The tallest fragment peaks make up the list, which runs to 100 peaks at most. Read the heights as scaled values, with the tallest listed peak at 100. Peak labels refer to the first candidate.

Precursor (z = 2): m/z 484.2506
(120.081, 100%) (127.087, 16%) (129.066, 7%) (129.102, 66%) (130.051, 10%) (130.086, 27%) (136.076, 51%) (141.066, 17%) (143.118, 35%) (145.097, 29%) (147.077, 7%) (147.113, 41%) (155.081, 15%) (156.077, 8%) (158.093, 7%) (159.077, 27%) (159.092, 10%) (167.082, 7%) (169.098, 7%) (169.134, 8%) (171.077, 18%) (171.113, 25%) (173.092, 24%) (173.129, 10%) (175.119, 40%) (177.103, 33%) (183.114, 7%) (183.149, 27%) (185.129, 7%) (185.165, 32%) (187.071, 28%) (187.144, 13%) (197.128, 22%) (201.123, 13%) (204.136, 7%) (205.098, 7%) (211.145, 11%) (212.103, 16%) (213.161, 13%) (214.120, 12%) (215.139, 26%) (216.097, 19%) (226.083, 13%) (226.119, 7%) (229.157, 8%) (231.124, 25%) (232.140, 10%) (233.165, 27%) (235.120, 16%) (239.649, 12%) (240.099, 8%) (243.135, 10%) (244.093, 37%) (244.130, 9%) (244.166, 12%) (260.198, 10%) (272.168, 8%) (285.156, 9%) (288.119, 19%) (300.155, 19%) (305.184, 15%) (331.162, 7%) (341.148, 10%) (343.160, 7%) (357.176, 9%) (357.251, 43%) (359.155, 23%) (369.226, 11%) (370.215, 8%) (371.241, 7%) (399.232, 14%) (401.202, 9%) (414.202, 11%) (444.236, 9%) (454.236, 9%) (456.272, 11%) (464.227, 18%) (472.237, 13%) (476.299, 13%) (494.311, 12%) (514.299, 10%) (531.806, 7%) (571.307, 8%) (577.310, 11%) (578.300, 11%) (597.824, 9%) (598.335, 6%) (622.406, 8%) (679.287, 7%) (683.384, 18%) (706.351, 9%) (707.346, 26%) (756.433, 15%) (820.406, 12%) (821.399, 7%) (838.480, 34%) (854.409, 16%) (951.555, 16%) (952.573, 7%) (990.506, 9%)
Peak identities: 147.113 (y1 +K), 204.136 (y2 +G), 305.184 (y3 +T), 578.300 (y5 +C[Carbamidomethyl]L), 707.346 (y6 +E), 854.409 (y7 +F), 821.399 (b7), 129.102 (y1-18), 130.086 (y1-17), 201.123 (y4-17^2+), 233.165 (a2), 120.081 (imm. F)
Best hit: LFEC[Carbamidomethyl]LTGK, probability 99%
Mods: carbamidomethylation on C4 | Molecular formula: C43H70N10O13S | Theoretical neutral mass: 966.4845 Da | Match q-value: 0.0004 | Neutral mass: 966.487 Da | Residues the ladder does not order: C4-L5

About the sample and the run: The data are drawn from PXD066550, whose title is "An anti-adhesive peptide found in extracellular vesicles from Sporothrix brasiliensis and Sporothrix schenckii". Sample origin: Sporothrix sp. The sample was digested using trypsin. Fragmentation was carried out by HCD, with Orbitrap Exploris 480 as the instrument.